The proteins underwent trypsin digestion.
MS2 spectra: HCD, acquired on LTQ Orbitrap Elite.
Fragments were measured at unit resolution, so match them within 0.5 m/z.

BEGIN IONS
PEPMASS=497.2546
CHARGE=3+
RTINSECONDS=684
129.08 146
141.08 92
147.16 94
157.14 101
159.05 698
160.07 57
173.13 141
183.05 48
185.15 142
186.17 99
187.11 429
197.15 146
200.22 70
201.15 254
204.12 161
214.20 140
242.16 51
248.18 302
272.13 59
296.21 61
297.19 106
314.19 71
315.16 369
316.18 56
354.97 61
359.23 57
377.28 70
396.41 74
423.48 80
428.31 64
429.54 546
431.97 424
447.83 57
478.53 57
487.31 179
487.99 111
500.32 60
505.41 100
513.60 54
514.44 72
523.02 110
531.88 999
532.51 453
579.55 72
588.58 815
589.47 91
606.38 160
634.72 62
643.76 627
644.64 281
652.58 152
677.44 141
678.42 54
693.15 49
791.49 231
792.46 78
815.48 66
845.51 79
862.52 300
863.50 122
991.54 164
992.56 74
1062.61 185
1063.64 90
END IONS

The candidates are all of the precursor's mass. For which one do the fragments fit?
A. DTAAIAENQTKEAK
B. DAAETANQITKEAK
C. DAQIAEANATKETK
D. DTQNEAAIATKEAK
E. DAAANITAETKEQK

The answer is C. Series b and y, matched ions: 2 for A, 4 for B, 18 for C, 2 for D and 4 for E.

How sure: very high
Peaks accounted for: 531.88 = y10²⁺; 588.58 = y11²⁺; 159.05 = a2; 187.11 = b2; 431.97 = y8²⁺; 315.16 = b3; 248.18 = y2; 862.52 = y8; 791.49 = y7; 1062.61 = y10; 487.31 = y4-H2O or y9-H2O²⁺; 991.54 = y9; 606.38 = y5; 652.58 = y12²⁺; 129.08 = y1-H2O; 677.44 = y6; 863.50 = y8 iso1; 523.02 = y10-H2O²⁺; 297.19 = b3-H2O; 505.41 = y4; 147.16 = y1; 1063.64 = y10 iso1; 845.51 = y8-NH3; 792.46 = y7 iso1; 992.56 = y9 iso1; 396.41 = y7²⁺; 377.28 = y3; 428.31 = b4; 359.23 = y3-H2O; 678.42 = y6 iso1